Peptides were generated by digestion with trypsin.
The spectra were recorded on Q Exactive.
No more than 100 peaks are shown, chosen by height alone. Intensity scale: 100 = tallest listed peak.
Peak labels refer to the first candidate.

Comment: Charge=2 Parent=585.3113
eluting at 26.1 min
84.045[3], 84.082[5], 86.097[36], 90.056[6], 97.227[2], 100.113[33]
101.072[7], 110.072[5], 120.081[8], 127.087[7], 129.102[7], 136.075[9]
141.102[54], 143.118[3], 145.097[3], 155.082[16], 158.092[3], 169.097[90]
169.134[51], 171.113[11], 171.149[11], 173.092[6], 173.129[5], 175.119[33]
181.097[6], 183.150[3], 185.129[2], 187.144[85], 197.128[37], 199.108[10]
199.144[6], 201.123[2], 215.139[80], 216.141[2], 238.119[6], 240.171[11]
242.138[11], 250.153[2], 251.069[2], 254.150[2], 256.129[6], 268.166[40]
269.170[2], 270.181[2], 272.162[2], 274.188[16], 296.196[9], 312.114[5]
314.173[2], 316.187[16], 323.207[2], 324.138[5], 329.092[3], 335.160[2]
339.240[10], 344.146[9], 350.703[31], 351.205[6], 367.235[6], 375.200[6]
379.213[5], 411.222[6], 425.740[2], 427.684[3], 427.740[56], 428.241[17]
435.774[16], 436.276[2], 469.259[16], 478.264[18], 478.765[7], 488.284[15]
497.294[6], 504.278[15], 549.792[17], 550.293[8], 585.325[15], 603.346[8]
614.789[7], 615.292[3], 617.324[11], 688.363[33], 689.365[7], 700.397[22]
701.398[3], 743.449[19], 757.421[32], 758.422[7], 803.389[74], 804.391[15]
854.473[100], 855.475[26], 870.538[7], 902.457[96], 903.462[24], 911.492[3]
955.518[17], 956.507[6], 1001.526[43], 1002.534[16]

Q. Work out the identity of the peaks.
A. 175.12 [y1], 375.20 [y3], 488.28 [y4], 617.32 [y5], 688.36 [y6], 803.39 [y7], 902.46 [y8], 1001.53 [y9], 549.79 [y10++], 169.10 [b2], 268.17 [b3], 367.24 [b4], 158.09 [y1-NH3], 250.15 [b3-H2O], 141.10 [a2], 240.17 [a3], 339.24 [a4], 296.20 [int PVV], 314.17 [int VVD], 411.22 [int PVVD], 84.05 [immonium E-H2O], 86.10 [immonium L/I], 269.17 [b3 M+1], 550.29 [y10++ M+1], 689.37 [y6 M+1], 804.39 [y7 M+1], 903.46 [y8 M+1], 1002.53 [y9 M+1]

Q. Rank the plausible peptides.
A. APVVDAELAER - 0.99
Further peaks fit a co-eluting peptide: TLTPGPVTEVR, charge 2, m/z 585.33; its peaks: 215.14 [b2], 274.19 [y2], 316.19 [b3], 504.28 [y4], 603.35 [y5], 700.40 [y6], 757.42 [y7], 854.47 [y8], 955.52 [y9]